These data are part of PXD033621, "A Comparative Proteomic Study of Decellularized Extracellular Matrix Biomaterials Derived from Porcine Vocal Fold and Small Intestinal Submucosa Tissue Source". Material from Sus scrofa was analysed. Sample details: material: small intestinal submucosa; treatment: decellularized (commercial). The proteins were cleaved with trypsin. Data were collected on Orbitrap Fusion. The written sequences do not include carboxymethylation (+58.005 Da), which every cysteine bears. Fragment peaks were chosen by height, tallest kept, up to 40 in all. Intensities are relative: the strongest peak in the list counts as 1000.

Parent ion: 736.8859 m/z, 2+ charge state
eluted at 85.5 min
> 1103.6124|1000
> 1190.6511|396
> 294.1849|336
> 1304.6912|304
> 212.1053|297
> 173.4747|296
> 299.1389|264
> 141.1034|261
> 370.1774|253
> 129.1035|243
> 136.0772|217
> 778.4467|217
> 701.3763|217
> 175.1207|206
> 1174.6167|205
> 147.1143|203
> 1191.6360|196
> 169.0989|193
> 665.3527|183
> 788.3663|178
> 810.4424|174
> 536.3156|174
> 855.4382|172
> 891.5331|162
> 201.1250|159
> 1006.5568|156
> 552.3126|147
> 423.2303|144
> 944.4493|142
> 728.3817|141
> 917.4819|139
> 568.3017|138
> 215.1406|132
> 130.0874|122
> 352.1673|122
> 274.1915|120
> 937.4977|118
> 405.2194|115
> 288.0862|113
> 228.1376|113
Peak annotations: 147.1143 is y1 | 294.1849 is y2 | 423.2303 is y3 | 536.3156 is y4 | 665.3527 is y5 | 778.4467 is y6 | 891.5331 is y7 | 1006.5568 is y8 | 1103.6124 is y9 | 552.3126 is y9^2+ | 1190.6511 is y10 | 1304.6912 is y11 | 701.3763 is y12^2+ | 169.0989 is b2 | 370.1774 is b4 | 129.1035 is y1-18 | 130.0874 is y1-17 | 405.2194 is y3-18 | 352.1673 is b4-18 | 141.1034 is a2 | 728.3817 is parent-17^2+ | 212.1053 is int PN | 299.1389 is int PNS | 568.3017 is int PDILE
Candidate peptides:
  APNSPDILEIEFK, probability 0.99
Monoisotopic mass: 1471.7559 Da
Error: +0.9 ppm
Share of listed intensity explained: 68%
Backbone bonds with an ion: 12 of 12
Order not shown by the fragments: none